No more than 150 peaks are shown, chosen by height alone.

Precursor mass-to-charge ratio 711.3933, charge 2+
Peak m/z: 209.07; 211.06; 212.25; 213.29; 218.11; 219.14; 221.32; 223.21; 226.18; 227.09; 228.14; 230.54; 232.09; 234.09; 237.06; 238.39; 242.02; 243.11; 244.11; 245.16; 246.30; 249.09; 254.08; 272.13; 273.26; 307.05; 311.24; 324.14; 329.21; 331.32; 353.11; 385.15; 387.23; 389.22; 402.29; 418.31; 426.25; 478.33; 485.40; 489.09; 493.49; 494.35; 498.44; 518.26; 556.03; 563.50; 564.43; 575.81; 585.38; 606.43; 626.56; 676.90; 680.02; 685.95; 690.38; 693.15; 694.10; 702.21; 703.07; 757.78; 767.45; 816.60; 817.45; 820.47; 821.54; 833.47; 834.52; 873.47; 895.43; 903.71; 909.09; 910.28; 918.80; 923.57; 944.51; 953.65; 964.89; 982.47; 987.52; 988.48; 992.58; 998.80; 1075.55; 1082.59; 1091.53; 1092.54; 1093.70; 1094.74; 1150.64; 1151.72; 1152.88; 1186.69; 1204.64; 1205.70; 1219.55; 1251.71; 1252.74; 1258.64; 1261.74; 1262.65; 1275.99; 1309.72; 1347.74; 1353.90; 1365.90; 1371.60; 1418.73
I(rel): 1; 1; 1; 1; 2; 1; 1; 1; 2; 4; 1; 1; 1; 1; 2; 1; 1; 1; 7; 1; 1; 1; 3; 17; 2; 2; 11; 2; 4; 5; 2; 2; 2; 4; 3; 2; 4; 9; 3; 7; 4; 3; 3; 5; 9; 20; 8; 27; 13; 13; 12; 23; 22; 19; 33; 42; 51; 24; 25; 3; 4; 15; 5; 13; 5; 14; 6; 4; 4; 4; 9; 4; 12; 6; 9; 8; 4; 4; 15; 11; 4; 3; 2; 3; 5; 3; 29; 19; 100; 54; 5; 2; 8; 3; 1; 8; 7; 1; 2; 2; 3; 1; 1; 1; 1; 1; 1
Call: (cam)-ITGPYNIQFIAK
Confidence in the match: strong
Mods: carbamidomethylation on the N-terminus; Formula: C67H104N16O18; Calculated mass: 1420.7715 Da; Error: +0.4 ppm; Bond coverage: 9 of 11; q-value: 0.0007; Taxon: Saccharomyces cerevisiae; Residues the ladder does not order: N6-I7, A11-K12
Fragment ions:
244.11  a(2)
254.08  b(2)-H2O
272.13  b(2)
311.24  b(3)-H2O
329.21  b(3)
331.32  y(3)
426.25  b(4)
478.33  y(4)
575.81  y(10) 2+
606.43  y(5)
626.56  y(11) 2+
702.21  parent-H2O 2+
816.60  b(7) or y(7)-NH3
833.47  y(7)
834.52  y(7) M+1
944.51  b(8)
1091.53  b(9)
1092.54  b(9) M+1
1093.70  y(9)
1094.74  y(9) M+1
1150.64  y(10)
1151.72  y(10) M+1
1204.64  b(10)
1205.70  b(10) M+1
1251.71  y(11)
1252.74  y(11) M+1

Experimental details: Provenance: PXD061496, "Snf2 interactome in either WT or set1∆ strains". Sample: Saccharomyces cerevisiae. Sample details: material: Snf2-GFP affinity purification; extract: GFP nanobody pull-down, in-gel trypsin digest. The peptides result from digestion with trypsin. The peptides were measured on Orbitrap Fusion. The fragment scans are low resolution (about ±0.5 m/z).